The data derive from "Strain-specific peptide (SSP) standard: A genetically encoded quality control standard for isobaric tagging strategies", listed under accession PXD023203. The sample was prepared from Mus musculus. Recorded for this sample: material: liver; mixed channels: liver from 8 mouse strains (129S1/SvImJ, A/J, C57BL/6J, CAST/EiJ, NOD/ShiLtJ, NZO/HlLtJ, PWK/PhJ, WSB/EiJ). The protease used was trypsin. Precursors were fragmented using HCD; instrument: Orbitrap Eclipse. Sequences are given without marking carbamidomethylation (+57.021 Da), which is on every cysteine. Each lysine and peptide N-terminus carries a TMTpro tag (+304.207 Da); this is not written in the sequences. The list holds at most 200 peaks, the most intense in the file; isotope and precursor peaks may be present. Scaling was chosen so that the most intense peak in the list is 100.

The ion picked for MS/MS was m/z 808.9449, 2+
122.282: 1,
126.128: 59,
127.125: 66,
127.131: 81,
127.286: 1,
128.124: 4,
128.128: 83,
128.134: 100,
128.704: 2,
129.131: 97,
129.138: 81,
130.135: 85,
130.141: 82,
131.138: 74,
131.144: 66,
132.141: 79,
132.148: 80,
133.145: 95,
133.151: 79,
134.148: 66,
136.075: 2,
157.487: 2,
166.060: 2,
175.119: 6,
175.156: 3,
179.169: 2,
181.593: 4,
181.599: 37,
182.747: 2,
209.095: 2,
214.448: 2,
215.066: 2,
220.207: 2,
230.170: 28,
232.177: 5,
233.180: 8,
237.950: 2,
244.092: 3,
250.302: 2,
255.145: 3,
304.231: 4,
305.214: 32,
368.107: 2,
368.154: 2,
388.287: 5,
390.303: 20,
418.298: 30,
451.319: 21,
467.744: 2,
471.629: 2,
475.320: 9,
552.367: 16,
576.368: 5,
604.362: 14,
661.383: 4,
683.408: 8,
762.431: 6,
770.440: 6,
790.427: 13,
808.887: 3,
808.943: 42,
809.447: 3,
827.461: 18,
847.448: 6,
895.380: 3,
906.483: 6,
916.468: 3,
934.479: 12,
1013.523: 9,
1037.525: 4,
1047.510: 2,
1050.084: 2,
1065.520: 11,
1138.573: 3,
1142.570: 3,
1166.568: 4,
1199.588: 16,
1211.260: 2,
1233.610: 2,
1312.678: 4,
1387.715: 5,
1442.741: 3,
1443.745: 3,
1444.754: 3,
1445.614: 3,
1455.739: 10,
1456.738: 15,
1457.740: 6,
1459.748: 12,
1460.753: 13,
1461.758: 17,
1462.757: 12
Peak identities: 451.319 -> y1; 552.367 -> y2; 683.408 -> y3; 770.440 -> y4; 827.461 -> y5; 1013.523 -> y7; 1142.570 -> y8; 1199.588 -> y9; 418.298 -> b1; 475.320 -> b2; 604.362 -> b3; 661.383 -> b4; 790.427 -> b5; 847.448 -> b6; 934.479 -> b7; 1065.520 -> b8; 1166.568 -> b9; 916.468 -> b7-H2O; 1047.510 -> b8-H2O; 390.303 -> a1; 576.368 -> a3; 762.431 -> a5; 906.483 -> a7; 1037.525 -> a8; 1138.573 -> a9; 808.943 -> prec^2+; 244.092 -> internal GEG; 305.214 -> whole tag; 126.128 -> reporter ion; 127.125 -> reporter ion; 127.131 -> reporter ion; 128.124 -> reporter ion; 128.128 -> reporter ion; 128.134 -> reporter ion; 129.131 -> reporter ion; 129.138 -> reporter ion; 130.135 -> reporter ion; 130.141 -> reporter ion; 131.138 -> reporter ion; 131.144 -> reporter ion; 132.141 -> reporter ion; 132.148 -> reporter ion; 133.145 -> reporter ion; 133.151 -> reporter ion; 134.148 -> reporter ion; 809.447 -> prec^2+ isotope
Call: LGEGEGSMTK (secure)
Elemental formula: C56[13C]14H119N13[15N]4O23S
Monoisotopic mass: 1615.8737 Da
Mass error: +1.0 ppm
Share of listed intensity explained: 86%
Cleavages seen: 9 of 9
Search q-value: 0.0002
Precursor neutral mass: 1615.875 Da
Order not fixed by the main ion series: none